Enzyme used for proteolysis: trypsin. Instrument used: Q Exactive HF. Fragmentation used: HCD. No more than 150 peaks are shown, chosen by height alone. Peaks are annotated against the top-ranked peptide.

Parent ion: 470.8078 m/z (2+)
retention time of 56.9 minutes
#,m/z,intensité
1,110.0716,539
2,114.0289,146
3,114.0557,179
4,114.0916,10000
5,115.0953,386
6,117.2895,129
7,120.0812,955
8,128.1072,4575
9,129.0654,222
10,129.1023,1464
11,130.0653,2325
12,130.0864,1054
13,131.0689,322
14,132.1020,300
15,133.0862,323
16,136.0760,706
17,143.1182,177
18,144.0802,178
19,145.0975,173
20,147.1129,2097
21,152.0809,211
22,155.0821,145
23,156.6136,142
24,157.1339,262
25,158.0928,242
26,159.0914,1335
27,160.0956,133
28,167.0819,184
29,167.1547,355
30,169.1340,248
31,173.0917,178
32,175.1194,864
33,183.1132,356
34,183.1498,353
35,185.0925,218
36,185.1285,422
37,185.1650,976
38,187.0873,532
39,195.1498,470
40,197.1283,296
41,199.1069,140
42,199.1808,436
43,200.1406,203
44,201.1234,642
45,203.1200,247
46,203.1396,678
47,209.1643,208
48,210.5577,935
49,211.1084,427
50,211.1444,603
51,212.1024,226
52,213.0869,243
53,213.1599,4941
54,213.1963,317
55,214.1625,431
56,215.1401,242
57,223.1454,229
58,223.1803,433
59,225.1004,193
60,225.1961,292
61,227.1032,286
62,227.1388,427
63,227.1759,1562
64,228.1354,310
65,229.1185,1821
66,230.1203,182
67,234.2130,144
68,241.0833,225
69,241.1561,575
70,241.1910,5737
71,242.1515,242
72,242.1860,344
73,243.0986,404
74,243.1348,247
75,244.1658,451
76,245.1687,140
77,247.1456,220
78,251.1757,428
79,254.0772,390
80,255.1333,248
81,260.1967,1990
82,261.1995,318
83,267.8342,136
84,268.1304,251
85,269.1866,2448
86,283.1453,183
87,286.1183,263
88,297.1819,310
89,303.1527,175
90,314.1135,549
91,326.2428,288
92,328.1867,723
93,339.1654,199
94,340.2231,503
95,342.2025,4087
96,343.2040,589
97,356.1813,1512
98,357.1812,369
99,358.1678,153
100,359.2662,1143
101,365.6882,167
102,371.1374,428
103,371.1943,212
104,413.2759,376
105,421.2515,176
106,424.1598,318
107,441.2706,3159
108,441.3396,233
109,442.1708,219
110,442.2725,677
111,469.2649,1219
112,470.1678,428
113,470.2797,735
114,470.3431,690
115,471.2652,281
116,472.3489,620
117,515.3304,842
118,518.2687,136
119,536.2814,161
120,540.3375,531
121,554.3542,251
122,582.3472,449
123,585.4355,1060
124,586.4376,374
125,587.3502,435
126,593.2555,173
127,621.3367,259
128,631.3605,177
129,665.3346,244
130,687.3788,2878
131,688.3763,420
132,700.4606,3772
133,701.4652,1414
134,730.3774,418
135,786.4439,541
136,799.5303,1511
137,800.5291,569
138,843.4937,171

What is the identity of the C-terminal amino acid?
Lysine, symbol K.

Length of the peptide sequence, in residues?
The peptide is 8 residues long.

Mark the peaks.
114.09 a1, 115.10 a1 iso1, 129.10 y1-H2O, 130.09 y1-NH3, 147.11 y1, 213.16 a2, 214.16 a2 iso1, 223.15 b2-H2O, 241.16 b2, 242.19 y2-H2O, 260.20 y2, 261.20 y2 iso1, 326.24 internal LLV, 328.19 a3, 342.20 internal DLL, 343.20 internal DLL iso1, 356.18 b3, 357.18 b3 iso1, 359.27 y3, 441.27 internal VDLL, 442.27 internal VDLL iso1, 554.35 a5, 582.35 b5, 585.44 y5, 586.44 y5 iso1, 700.46 y6, 701.47 y6 iso1, 799.53 y7, 800.53 y7 iso1

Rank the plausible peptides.
#1 (+42.01)-VVDLLVIK (prob. 85%)
#2 another sequence or form (prob. 15%)

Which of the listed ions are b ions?
b2, b3 and b5.